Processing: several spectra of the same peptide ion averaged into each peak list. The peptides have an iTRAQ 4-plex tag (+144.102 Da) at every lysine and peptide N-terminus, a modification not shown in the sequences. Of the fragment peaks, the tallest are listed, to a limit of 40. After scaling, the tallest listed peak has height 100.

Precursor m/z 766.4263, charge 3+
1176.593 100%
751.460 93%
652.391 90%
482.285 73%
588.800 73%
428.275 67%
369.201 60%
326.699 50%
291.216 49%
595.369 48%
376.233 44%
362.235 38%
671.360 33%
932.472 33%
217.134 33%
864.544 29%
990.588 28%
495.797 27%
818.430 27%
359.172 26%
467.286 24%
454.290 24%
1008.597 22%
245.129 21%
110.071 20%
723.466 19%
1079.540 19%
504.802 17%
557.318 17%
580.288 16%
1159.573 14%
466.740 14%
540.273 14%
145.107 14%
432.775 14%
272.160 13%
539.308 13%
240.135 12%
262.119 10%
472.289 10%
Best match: SHIIGVISGIPFNFNEHK
Reliability: 99%
Not ruled out: none in contention
Calculated monoisotopic mass: 2296.2572 Da | Order not fixed by the main ion series: S1-H2, S8-G9
Identified fragments: {"Imm-H": 110.071, "cleaved tag": 145.107, "PF-CO internal": 217.134, "PF internal": 245.129, "FN internal": 262.119, "y1": 291.216, "b5++": 326.699, "PFN internal": 359.172, "b2": 369.201, "b6++": 376.233, "y2": 428.275, "b7++": 432.775, "a3": 454.290, "y6++": 466.740, "b8-H2O++": 467.286, "b3": 482.285, "b9-H2O++": 495.797, "b9++": 504.802, "y3-H2O": 539.308, "y7++": 540.273, "y3": 557.318, "y8-NH3++": 580.288, "y8++": 588.800, "b4": 595.369, "b5": 652.391, "y4": 671.360, "a6": 723.466, "b6": 751.460, "y5": 818.430, "b7": 864.544, "y6": 932.472, "b9-H2O": 990.588, "b9": 1008.597, "y7": 1079.540, "y8-NH3": 1159.573, "y8": 1176.593}

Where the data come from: Derived from Plasmodium falciparum. Fragmentation by HCD.